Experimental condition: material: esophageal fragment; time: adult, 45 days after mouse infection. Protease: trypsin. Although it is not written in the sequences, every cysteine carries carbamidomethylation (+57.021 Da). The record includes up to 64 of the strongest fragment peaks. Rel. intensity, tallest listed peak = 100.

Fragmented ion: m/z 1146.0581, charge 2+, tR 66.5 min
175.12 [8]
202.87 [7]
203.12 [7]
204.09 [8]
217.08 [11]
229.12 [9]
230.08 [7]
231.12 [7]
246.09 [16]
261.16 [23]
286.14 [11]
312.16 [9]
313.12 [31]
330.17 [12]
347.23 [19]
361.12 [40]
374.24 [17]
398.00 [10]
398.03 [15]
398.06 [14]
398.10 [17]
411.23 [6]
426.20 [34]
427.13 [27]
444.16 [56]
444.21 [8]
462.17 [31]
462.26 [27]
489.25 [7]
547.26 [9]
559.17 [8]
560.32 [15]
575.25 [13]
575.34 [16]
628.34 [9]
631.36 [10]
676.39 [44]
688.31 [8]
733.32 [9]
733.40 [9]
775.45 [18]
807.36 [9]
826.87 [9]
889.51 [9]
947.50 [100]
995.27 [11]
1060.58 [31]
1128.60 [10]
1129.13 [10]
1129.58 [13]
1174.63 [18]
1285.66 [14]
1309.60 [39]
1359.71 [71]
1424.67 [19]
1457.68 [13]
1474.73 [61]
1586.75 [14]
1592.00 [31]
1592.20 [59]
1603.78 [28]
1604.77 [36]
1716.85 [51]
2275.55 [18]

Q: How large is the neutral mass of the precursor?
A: The expression (m/z − 1.00728) × 2 evaluates to 2290.102 Da.

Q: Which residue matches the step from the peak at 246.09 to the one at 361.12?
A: The residue mass of aspartate (D) is 115.03, which matches the gap of 115.03.

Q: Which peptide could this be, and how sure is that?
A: MNDTILEN(deam)GQNIGDVTLDSIK [very strong]

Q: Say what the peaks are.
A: internal-DT 217.08 | internal-LD 229.12 | internal-ND 230.08 | b2 246.09 | internal-IGD 286.14 | internal-DTI-H2O 312.16 | internal-DTI 330.17 | y3 347.23 | b3 361.12 | b4-H2O 444.16 | internal-NDTI 444.21 | b4 462.17 | y4 462.26 | a5 547.26 | b5 575.25 | y5 575.34 | y6 676.39 | y7 775.45 | y9 947.50 | y10 1060.58 | y11 1174.63 | y12-NH3 1285.66 | y13 1359.71 | y14 1474.73 | y15-NH3 1586.75 | y15 1603.78 | y15 isotope 1604.77 | y16 1716.85

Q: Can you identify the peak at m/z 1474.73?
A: Ion y14 is the peak at m/z 1474.73: the last 14 residues (NGQNIGDVTLDSIK), charge 1+.

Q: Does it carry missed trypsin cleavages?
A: Missed cleavages: none.

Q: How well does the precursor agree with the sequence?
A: That is an error of +0.8 ppm, since the calculated m/z is 1146.0572.